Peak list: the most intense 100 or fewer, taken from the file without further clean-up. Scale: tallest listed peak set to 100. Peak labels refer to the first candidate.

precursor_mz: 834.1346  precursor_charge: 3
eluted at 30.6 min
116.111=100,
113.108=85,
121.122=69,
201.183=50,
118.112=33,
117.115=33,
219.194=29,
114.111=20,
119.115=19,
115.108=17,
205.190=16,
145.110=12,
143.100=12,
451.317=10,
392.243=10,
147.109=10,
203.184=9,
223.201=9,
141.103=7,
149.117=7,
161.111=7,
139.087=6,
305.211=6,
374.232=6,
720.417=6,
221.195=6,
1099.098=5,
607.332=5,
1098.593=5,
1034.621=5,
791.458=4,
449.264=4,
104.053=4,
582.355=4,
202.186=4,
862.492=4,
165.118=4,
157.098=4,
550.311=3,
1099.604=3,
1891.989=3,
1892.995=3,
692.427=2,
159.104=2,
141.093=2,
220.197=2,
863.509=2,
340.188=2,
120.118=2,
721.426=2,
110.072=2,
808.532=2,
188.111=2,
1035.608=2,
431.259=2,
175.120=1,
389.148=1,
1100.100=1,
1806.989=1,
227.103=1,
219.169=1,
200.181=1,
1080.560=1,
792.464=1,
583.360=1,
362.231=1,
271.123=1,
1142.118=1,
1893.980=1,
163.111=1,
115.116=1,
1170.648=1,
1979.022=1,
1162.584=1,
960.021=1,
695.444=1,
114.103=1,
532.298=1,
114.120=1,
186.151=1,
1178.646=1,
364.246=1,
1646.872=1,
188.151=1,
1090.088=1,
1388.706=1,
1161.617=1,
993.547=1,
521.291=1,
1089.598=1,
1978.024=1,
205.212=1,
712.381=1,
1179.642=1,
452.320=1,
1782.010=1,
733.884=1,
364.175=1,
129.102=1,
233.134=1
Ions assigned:
- y1, 451.32
- y2, 582.36
- y3, 695.44
- y4, 808.53
- y6, 1034.62
- b1, 392.24
- b2, 449.26
- b3, 550.31
- b4, 607.33
- b5, 720.42
- b6, 791.46
- b7, 862.49
- b9, 1080.56
- b12++, 733.88
- b16++, 960.02
- b2-H2O, 431.26
- b3-H2O, 532.30
- b10-H2O, 1161.62
- a1, 364.25
- a5, 692.43
- internal-PEL, 340.19
- imm. M, 104.05
- whole tag, 305.21
- reporter, 113.11
- reporter, 114.10
- reporter, 114.11
- reporter, 114.12
- reporter, 115.11
- reporter, 115.12
- reporter, 116.11
- reporter, 117.12
- reporter, 118.11
- reporter, 119.12
- reporter, 120.12
- reporter, 121.12
- y1 iso1, 452.32
- y2 iso1, 583.36
- b5 iso1, 721.43
- b6 iso1, 792.46
Proposed sequence: (itraq8)-SGTGIAAMSVMRPELIMK(itraq8)
Assignment confidence: 99%
Modified residues: an iTRAQ 8-plex tag on the N-terminus and an iTRAQ 8-plex tag on K18
Calculated monoisotopic mass: 2499.3837 Da
Backbone bonds with an ion: 13 of 17
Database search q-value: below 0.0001
Residues the ladder does not order: M8-S9, V10-R12, P13-E14

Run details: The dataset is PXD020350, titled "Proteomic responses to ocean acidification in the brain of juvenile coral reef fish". The sample originates from Acanthochromis polyacanthus. The sample: material: whole brain; time: juvenile, 5 weeks old; extract: protein, tryptic peptides, SCX fractionated; mixed channels: control and elevated CO2 (short-term, long-term, inter-generational) for sensitive and tolerant parental phenotypes. enzyme=trypsin. Instrument of acquisition: Q Exactive HF.